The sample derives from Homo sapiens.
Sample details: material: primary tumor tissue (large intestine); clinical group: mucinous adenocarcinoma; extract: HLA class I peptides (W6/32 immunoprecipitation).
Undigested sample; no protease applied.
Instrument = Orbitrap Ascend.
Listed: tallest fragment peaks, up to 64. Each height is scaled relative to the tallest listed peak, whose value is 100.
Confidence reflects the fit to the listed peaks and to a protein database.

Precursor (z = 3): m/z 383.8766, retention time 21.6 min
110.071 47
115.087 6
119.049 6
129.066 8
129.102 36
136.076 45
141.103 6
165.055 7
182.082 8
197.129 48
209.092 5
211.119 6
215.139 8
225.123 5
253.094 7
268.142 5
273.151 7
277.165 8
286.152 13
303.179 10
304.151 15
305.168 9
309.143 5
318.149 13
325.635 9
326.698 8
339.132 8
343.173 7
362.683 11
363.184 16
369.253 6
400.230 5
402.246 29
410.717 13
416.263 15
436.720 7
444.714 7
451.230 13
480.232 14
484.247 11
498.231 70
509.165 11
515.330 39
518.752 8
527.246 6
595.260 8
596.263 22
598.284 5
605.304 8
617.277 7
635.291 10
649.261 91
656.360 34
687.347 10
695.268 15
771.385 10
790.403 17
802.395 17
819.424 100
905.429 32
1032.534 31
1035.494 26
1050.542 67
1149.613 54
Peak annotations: 498.231 [b4]; 1149.613 [parent]; 110.071 [immonium H]; 515.330 [y4]; 1032.534 [b8]; 402.246 [y3]; 318.149 [b5 2+]; 286.152 [b2]; 635.291 [b5]; 326.698 [y5 2+]; 617.277 [b5-H2O]; 309.143 [b5-H2O 2+]; 268.142 [b2-H2O]
Likeliest peptide: REPDHLQRV
Posterior probability: 99%
Mods: none
Formula: C48H80N18O15
Protein: Histo-blood group ABO system transferase (ABO, P16442)
Neutral mass: 1148.608 Da